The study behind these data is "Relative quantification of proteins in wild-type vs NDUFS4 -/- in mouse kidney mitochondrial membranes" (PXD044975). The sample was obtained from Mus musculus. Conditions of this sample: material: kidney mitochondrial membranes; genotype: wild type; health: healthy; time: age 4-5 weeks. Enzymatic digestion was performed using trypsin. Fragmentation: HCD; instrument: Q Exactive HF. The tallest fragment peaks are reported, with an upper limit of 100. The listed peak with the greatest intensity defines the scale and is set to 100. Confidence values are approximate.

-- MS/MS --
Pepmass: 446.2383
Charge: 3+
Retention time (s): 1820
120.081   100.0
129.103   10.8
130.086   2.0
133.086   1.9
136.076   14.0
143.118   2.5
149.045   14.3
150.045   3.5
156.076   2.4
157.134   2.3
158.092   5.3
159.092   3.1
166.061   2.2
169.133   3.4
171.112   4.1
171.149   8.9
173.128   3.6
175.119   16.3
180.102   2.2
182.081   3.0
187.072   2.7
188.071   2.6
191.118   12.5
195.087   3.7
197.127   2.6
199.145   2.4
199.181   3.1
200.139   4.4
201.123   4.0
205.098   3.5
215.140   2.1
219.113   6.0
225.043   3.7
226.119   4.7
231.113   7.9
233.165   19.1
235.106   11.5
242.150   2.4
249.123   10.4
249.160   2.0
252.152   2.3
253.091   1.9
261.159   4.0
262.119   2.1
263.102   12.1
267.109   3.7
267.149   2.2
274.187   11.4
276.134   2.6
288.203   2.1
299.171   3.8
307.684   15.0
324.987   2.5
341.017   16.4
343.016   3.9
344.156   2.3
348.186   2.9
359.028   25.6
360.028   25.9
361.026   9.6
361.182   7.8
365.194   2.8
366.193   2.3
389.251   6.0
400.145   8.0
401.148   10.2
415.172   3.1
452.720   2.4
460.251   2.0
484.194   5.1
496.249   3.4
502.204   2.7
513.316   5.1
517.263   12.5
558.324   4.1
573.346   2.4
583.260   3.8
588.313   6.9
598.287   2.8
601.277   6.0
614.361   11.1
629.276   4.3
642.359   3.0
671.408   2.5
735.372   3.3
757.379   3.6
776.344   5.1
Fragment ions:
- 175.119: y1
- 513.316: y5
- 642.359: y6
- 757.379: y7
- 496.249: y9++
- 199.145: b2
- 348.186: b6++
- 158.092: y1-NH3
- 171.149: a2
- 242.150: internal LAG
- 120.081: immonium F
Best match: VVFPHDEPLAGR, 0.45; or none of these, 0.55
Neutral mass: 1335.693 Da